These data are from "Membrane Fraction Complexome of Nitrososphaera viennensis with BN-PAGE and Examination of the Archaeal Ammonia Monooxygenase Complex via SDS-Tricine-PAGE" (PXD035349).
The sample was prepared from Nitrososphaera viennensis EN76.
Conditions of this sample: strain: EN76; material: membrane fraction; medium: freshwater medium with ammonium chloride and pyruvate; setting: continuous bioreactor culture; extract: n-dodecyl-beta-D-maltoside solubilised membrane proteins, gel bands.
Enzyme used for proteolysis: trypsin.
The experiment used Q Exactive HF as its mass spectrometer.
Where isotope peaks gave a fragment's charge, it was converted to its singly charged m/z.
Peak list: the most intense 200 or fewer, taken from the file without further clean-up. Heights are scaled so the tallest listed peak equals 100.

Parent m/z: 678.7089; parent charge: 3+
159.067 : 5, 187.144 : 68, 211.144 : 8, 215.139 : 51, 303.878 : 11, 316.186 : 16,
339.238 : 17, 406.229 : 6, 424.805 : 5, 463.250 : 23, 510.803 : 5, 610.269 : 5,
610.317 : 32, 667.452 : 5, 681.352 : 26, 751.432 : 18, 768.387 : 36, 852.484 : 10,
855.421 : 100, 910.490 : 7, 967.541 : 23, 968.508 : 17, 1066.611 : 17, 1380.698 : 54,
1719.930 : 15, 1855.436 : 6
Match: TLTPLKPTDVLSSAFGGTTK (99%)
PTMs: none; Chemical formula: C91H152N22O30; Theoretical neutral mass: 2033.1045 Da; Intensity explained: 85%; Source protein: Uncharacterized protein (NVIE_016740, A0A060HS03); Species: Nitrososphaera viennensis; Precursor neutral mass: 2033.105 Da; Stretches of unproven order: T1-L2, P4-K6, P7-D9, G17-K20
Fragment ions: 187.144 [a2+] | 211.144 [int(PL)] | 215.139 [b2+] | 316.186 [b3+] | 339.238 [int(PLK)] | 406.229 [y4+] | 463.250 [y5+] | 610.317 [y6+] | 681.352 [y7+] | 768.387 [y8+] | 855.421 [y9+] | 910.490 [y18++] | 967.541 [b9+] | 968.508 [y10+] | 1066.611 [b10+] | 1380.698 [y14+]